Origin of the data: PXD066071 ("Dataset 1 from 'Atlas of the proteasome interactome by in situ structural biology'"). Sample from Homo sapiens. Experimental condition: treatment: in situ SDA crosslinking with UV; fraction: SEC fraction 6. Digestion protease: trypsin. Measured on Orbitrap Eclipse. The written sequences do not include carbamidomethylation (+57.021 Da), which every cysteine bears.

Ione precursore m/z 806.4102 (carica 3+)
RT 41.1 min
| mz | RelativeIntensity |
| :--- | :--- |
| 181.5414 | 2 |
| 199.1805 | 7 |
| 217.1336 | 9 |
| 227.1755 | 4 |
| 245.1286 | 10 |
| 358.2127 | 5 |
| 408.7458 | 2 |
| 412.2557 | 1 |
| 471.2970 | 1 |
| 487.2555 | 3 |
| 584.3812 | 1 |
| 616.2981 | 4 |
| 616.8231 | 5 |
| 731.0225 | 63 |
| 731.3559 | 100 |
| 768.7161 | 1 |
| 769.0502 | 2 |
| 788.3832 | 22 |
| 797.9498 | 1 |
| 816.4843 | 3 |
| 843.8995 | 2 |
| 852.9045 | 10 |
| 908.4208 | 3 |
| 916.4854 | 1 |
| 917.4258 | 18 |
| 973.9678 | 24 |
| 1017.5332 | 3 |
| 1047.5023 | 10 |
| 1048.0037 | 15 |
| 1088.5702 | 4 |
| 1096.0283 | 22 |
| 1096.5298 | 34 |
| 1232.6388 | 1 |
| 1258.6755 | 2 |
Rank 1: LLPFLEEPMDTEADLQFRPR
Confidence in the match: 90%
Chemical formula: C109H169N27O33S
Calculated mass: 2416.2097 Da
Mass error: -0.4 ppm
Matched intensity: 96%
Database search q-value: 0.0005
Source protein: 26S proteasome non-ATPase regulatory subunit 3 (PSMD3, O43242)
Protein positions: 131-150
Cleavage: one end was not made by the enzyme
Ions assigned:
816.4843  y6+
408.7458  y6++
1232.6388  y10+
616.8231  y10++
788.3832  y13++
852.9045  y14++
917.4258  y15++
973.9678  y16++
1047.5023  y17++
1096.0283  y18++
731.0225  y18+++
768.7161  y19+++
227.1755  b2+
471.2970  b4+
584.3812  b5+
843.8995  y14-H2O++
908.4208  y15-H2O++
199.1805  a2+
217.1336  internal PF-CO
245.1286  internal PF
358.2127  internal LPF
487.2555  internal PFLE
616.2981  internal PFLEE
731.3559  y18+++ iso1
769.0502  y19+++ iso1
1048.0037  y17++ iso1
1096.5298  y18++ iso1